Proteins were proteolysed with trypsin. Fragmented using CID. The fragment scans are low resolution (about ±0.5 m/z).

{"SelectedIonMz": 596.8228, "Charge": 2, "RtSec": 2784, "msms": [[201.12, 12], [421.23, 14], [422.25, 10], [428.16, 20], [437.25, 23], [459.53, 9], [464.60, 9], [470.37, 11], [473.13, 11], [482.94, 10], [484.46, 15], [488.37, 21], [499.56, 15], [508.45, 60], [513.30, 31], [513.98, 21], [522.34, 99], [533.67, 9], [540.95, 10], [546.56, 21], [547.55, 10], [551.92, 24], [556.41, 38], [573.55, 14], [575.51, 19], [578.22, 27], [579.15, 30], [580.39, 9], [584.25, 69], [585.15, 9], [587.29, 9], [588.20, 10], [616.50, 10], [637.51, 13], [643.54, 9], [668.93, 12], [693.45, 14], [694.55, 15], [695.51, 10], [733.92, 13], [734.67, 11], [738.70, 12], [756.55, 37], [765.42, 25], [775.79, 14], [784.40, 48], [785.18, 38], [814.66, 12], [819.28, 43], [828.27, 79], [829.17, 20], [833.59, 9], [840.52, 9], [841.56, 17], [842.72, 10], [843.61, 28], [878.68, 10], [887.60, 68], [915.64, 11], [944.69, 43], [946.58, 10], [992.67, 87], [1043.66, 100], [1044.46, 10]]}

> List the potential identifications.
1. TVNLKSIMGVM (99%)

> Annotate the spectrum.
- 1043.66: b10
- 522.34: b10^2
- 992.67: y9
- 887.60: b8
- 944.69: b9
- 556.41: b5
- 756.55: b7
- 765.42: y7
- 437.25: y4
- 546.56: y10^2
- 428.16: b4
- 637.51: y6
- 201.12: b2
- 878.68: y8
- 1044.46: b10+i
- 643.54: b6

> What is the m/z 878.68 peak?
You are looking at y8 at m/z 878.68, which corresponds to the last 8 residues (LKSIMGVM), charge 1+.